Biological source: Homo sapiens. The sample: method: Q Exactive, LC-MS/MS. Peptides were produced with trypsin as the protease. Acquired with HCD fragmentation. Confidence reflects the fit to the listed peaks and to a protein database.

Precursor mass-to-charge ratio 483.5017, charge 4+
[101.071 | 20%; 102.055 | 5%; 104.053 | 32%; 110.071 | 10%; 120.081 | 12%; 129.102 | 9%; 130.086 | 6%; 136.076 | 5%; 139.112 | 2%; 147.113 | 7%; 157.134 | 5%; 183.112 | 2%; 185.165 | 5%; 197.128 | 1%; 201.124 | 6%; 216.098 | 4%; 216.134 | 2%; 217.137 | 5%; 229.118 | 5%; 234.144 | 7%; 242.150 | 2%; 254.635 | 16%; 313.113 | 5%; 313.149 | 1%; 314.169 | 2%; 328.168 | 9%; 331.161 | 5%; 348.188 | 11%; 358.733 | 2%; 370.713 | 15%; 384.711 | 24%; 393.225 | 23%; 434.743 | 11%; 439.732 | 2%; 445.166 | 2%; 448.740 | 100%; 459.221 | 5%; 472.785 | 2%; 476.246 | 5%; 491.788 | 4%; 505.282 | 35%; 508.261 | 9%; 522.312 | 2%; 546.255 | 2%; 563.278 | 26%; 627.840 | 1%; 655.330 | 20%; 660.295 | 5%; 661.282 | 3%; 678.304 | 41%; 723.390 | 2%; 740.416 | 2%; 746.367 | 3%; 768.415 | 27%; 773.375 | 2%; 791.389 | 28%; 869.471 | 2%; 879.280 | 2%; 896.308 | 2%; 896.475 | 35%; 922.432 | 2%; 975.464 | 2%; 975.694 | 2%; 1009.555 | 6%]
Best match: HRVDFLQLMIDSQNSK (secure, 99%)
Modifications: none; Formula: C83H135N25O26S; Calculated mass: 1929.9731 Da; Intensity explained: 83%
What each peak is: y1 = 147.113; y2 = 234.144; y3 = 348.188; y4 = 476.246; y5 = 563.278; y6 = 678.304; y7 = 791.389; y8 = 922.432; b4 = 508.261; b4++ = 254.635; b5 = 655.330; b5++ = 328.168; b6 = 768.415; b6++ = 384.711; b7 = 896.475; b7++ = 448.740; b8 = 1009.555; b8++ = 505.282; y1-H2O = 129.102; y1-NH3 = 130.086; y2-H2O = 216.134; y3-NH3 = 331.161; y4-NH3 = 459.221; y5-NH3 = 546.255; y6-H2O = 660.295; y6-NH3 = 661.282; y7-H2O = 773.375; b7-H2O++ = 439.732; a6 = 740.416; int(ID-CO) = 201.124; int(SQ) = 216.098; int(ID) = 229.118; int(LQ) = 242.150; int(DSQN) = 445.166; Q immonium = 101.071; M immonium = 104.053; H immonium = 110.071; F immonium = 120.081